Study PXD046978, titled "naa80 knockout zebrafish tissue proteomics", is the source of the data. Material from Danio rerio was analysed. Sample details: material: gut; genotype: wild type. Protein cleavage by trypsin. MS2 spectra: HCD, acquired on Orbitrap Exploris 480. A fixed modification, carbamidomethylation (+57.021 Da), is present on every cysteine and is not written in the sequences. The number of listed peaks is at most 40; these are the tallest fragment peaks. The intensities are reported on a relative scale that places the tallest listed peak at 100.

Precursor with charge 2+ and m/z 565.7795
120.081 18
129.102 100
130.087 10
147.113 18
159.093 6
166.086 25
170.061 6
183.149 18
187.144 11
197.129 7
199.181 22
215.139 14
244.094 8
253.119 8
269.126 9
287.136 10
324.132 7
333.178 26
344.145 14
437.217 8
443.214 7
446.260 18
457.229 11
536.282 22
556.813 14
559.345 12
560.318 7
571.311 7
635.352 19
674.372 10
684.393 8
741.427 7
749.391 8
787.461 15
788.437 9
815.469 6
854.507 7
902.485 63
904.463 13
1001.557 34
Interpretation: HGEIVVNESF (prob. 0.99)
Theoretical neutral mass: 1129.5404 Da; Error: +3.6 ppm; Share of listed intensity explained: 18%; Bond coverage: 7 of 9; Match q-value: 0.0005; Protein: Glutathione S-transferase rho (gstr, Q1L907); Residues: 62-71; Organism: Danio rerio; Observed mass: 1129.544 Da; Peptide ends: one end was not made by the enzyme; Stretches of unproven order: H1-E3
Assigned peaks:
* 166.086 = y1+
* 253.119 = y2+
* 324.132 = b3+
* 437.217 = b4+
* 536.282 = b5+
* 635.352 = b6+
* 749.391 = b7+
* 120.081 = immonium F